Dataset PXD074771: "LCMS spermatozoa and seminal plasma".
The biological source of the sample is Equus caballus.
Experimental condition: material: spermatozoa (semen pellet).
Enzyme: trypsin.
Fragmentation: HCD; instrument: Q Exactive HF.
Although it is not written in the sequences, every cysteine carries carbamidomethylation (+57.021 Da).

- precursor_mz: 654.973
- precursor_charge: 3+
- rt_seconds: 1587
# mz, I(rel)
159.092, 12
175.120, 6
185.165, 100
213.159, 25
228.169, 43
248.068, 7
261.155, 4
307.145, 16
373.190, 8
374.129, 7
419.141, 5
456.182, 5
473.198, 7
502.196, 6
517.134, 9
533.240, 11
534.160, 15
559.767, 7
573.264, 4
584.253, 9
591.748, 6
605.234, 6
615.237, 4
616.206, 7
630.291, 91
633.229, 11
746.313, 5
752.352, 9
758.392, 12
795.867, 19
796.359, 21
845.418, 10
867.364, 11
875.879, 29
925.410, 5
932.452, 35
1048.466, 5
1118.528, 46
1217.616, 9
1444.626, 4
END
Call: LVCSGNDVWSSKPPECK 0.99
Intensity explained: 73% | Backbone bonds with an ion: 12 of 16 | Order not shown by the fragments: G5-D7, P14-E15, C16-K17
Fragment ions: a2 = 185.17 | y5 = 630.29 | y9 = 1118.53 | y8 = 932.45 | y15^2 = 875.88 | b2 = 213.16 | y14^2 = 795.87 | y2 = 307.15 | imm. W = 159.09 | y6 = 758.39 | y4 = 533.24 | y15-17^2 = 867.36 | y7 = 845.42 | y15^3 = 584.25 | y13^2 = 752.35 | b3 = 373.19 | int. SGND = 374.13 | y9^2 = 559.77 | int. CS = 248.07 | y16^2 = 925.41 | b7 = 746.31